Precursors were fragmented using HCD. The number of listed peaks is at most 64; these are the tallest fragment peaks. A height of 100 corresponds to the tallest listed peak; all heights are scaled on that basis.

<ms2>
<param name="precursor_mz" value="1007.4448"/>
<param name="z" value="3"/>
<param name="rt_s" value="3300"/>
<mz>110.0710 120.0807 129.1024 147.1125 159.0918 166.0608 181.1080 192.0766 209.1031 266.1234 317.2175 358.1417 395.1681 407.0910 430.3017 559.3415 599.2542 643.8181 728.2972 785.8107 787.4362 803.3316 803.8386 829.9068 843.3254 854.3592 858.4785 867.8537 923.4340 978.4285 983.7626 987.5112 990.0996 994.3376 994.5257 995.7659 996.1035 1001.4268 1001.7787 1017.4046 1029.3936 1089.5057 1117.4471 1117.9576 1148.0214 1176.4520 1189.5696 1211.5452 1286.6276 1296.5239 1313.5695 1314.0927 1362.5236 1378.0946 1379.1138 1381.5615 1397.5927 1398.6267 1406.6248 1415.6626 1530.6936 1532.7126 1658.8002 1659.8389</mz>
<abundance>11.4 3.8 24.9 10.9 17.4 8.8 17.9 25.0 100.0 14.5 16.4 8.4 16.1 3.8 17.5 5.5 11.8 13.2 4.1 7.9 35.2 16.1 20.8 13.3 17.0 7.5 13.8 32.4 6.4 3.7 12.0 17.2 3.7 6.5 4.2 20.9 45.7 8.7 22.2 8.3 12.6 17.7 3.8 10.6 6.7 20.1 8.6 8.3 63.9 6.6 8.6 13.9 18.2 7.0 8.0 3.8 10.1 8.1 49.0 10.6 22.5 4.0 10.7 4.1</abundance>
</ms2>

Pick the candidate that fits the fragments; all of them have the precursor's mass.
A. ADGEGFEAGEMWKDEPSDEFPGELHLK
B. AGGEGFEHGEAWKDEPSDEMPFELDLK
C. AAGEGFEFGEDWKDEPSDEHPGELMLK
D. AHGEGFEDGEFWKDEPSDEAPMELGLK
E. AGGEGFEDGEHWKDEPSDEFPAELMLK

(D)

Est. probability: 99%
Assigned peaks:
m/z 110.0710: H immonium
m/z 120.0807: F immonium
m/z 129.1024: y1-18
m/z 147.1125: y1
m/z 159.0918: W immonium
m/z 181.1080: a2
m/z 209.1031: b2
m/z 266.1234: b3
m/z 317.2175: y3
m/z 358.1417: internal PME
m/z 395.1681: b4
m/z 430.3017: y4
m/z 559.3415: y5
m/z 599.2542: b6
m/z 643.8181: y12^2+
m/z 728.2972: b7
m/z 787.4362: y7
m/z 803.3316: b14^2+
m/z 803.8386: b14^2+ isotope
m/z 829.9068: y15^2+
m/z 843.3254: b8
m/z 858.4785: y8
m/z 867.8537: b15^2+
m/z 983.7626: y26^3+
m/z 987.5112: y9
m/z 1001.4268: precursor-18^3+
m/z 1001.7787: precursor-17^3+
m/z 1017.4046: b18^2+
m/z 1029.3936: b10
m/z 1089.5057: y19^2+
m/z 1117.4471: b20^2+
m/z 1176.4520: b11
m/z 1189.5696: y11
m/z 1211.5452: y21^2+
m/z 1286.6276: y12
m/z 1313.5695: y23^2+
m/z 1362.5236: b12
m/z 1378.0946: y24^2+
m/z 1397.5927: y25-18^2+
m/z 1398.6267: y13-17
m/z 1406.6248: y25^2+
m/z 1415.6626: y13
m/z 1530.6936: y14
m/z 1658.8002: y15